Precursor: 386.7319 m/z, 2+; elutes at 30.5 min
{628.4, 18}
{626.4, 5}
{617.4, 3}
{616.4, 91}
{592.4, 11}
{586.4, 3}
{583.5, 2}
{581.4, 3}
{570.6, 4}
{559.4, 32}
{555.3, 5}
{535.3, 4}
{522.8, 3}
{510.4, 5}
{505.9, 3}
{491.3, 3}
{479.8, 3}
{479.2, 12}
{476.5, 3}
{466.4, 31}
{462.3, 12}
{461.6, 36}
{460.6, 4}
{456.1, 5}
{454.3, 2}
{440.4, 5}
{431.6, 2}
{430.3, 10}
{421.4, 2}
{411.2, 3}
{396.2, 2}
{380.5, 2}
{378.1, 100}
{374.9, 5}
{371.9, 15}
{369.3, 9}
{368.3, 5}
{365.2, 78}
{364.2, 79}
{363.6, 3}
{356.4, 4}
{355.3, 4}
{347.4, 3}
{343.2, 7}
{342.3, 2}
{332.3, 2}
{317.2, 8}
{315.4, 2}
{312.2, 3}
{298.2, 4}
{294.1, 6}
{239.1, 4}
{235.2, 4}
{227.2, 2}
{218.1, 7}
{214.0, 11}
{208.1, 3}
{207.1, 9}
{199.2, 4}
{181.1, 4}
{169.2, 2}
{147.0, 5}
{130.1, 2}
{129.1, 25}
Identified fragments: 147.0 y1 +K | 218.1 y2 +A | 317.2 y3 +V | 430.3 y4 +L | 559.4 y5 +E | 616.4 y6 +G | 214.0 b2 +[+57.0215]-VG | 343.2 b3 +E | 555.3 b5 +LV | 626.4 b6 +A | 129.1 a1 or y1-H2O | 378.1 precursor-H2O++ | 617.4 y6 isotope
Suggested sequence: [+57.0215]-VGELVAK (fairly high, 85%); none of these (very low, 15%)
Chemical formula: C34H61N9O11
Calculated monoisotopic mass: 771.4491 Da
Intensity explained: 41%
Bonds covered: 6 of 6
Taxon: Bacillus subtilis
Neutral mass: 771.449 Da
Order not shown by the fragments: none

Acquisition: The sample is from Bacillus subtilis subsp. subtilis str. 168. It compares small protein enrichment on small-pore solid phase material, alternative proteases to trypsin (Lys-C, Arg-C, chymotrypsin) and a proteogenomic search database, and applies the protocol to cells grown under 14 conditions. The sample: strain: 168 trp+; material: cells; extract: Lys-C digest; method: LTQ Orbitrap Elite, CID. Enzymatic digestion was performed using trypsin. The fragmentation method was CID. Fragment m/z values are accurate only to about 0.5.